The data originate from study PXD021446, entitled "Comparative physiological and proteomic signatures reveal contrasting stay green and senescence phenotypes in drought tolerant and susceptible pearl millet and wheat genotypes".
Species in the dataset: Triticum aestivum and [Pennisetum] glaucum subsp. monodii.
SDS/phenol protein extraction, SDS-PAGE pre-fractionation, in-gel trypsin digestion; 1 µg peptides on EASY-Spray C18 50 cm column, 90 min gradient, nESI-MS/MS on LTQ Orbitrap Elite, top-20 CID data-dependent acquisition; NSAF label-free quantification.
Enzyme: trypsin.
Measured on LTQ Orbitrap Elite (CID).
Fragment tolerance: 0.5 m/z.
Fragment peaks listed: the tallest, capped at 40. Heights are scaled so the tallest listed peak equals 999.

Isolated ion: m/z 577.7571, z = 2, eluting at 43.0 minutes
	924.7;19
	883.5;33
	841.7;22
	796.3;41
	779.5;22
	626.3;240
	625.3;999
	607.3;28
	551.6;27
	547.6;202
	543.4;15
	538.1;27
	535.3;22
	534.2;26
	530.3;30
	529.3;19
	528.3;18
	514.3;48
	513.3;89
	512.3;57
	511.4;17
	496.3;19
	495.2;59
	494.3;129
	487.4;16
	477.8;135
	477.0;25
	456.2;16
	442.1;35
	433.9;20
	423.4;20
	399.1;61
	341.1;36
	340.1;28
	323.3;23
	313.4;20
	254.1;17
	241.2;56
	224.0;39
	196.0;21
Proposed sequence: EAASK[Carbamyl]PEGEGH (high)
PTMs: carbamylation on K5
Elemental formula: C46H71N15O20
Monoisotopic mass: 1153.5000 Da
Explained intensity: 63%
Cleavages seen: 4 of 10
Precursor neutral mass: 1153.500 Da
Identified fragments: {"399.1": "y4", "625.3": "y6", "883.5": "y8", "442.1": "y8^2", "477.8": "y9^2", "530.3": "b5", "607.3": "y6-18", "254.1": "b3-18", "341.1": "b4-18", "512.3": "b5-18", "513.3": "b5-17 or y10^2", "626.3": "y6 isotope"}